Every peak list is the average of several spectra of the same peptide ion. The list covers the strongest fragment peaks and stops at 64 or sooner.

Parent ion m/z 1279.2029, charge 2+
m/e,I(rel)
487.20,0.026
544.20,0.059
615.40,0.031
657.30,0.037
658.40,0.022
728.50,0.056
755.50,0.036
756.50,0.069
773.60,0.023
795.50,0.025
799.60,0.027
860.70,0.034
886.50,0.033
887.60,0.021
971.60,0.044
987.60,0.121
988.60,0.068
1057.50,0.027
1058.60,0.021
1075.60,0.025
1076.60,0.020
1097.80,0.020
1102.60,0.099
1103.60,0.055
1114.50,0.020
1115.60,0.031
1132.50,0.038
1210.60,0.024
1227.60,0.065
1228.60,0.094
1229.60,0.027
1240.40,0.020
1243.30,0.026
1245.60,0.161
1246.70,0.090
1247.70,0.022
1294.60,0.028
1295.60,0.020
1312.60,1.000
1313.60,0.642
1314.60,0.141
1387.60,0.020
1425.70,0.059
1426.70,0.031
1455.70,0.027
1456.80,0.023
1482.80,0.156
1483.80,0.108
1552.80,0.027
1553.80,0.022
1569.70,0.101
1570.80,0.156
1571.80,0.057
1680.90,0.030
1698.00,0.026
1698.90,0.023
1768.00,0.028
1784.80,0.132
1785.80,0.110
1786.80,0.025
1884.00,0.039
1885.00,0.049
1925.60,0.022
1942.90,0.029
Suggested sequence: QLVGYLVSQSGLPLDTSALQAQLR, confident, 99%
Protein match: Enterobactin synthase component F (entF, P11454) | Position in protein: 904-927 | Species: Escherichia coli | Order not shown by the fragments: Q1-L6, P13-L14, A21-R24
Fragment ions: 1312.60 y12 | 1313.60 y12 13C | 1245.60 b12 | 1570.80 b15 | 1482.80 y14 | 1784.80 y17 | 987.60 y9 | 1785.80 y17 13C | 1483.80 y14 13C | 1569.70 y15 | 1102.60 y10 | 1228.60 b12-NH3 | 1246.70 b12 13C | 756.50 b7-NH3 | 1227.60 b12-H2O | 1425.70 y13 | 544.20 b5-NH3 | 1571.80 b15 13C | 728.50 y6 | 1103.60 y10 13C | 1885.00 y18 13C | 971.60 b9-NH3 | 1884.00 y18 | 1132.50 b11 | 657.30 b6-NH3 | 755.50 b7-H2O | 886.50 y8 | 1115.60 b11-NH3 | 1426.70 y13 13C | 615.40 y5 | 1680.90 y16-NH3 | 1942.90 b19 | 1768.00 y17-NH3 | 1294.60 y12-H2O | 1455.70 b14 | 799.60 y7 | 1057.50 b10-H2O | 1229.60 b12-NH3 13C | 487.20 y4 | 1698.00 y16 | 1075.60 b10 | 1698.90 y16 13C | 1456.80 b14 13C | 773.60 b7 | 887.60 y8 13C | 1114.50 b11-H2O | 1076.60 b10 13C

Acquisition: The sample originates from Escherichia coli. Fragmentation by CID. Fragment m/z values are accurate only to about 0.5.